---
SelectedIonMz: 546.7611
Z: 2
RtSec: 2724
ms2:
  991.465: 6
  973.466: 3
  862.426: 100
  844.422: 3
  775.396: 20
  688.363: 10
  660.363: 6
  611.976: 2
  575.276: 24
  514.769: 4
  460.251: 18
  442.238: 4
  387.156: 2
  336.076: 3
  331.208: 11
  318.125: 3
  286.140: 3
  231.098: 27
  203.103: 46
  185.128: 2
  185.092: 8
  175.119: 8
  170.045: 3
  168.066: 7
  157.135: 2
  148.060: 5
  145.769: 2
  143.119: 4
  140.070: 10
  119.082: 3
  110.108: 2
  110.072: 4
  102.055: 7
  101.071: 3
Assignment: TQ[Deamidated]SSLDEGVR - 0.99
Chemical formula: C43H73N13O20; Error: -1.7 ppm; Cleavages seen: 8 of 9; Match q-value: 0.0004; Protein match: Succinate dehydrogenase [ubiquinone] flavoprotein subunit, mitochondrial (SDH1, Q00711); Location: 521-530; Species: Saccharomyces cerevisiae; Order taken from the database: G8-V9
Peak identities:
ion	m/z
y8	862.43
a2	203.10
b2	231.10
y5	575.28
y7	775.40
y4	460.25
y3	331.21
y6	688.36
y1	175.12
imm(E)	102.06
y9	991.47
y4-H2O	442.24
int. EGV	286.14
y8-H2O	844.42
y9-H2O	973.47
b3	318.13
b4-H2O	387.16

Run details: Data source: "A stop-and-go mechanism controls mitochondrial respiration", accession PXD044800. In terms of species, the sample is from Saccharomyces cerevisiae. Mitochondria solubilised in digitonin for blue-native PAGE slices, or in Laemmli buffer for SDS-PAGE sections; in-gel tryptic digestion; nano-LC C18 reversed phase; Orbitrap Exploris 480, positive mode, data-dependent HCD MS/MS, label-free. The sample: material: mitochondria. Protease: trypsin. Instrument | Orbitrap Exploris 480.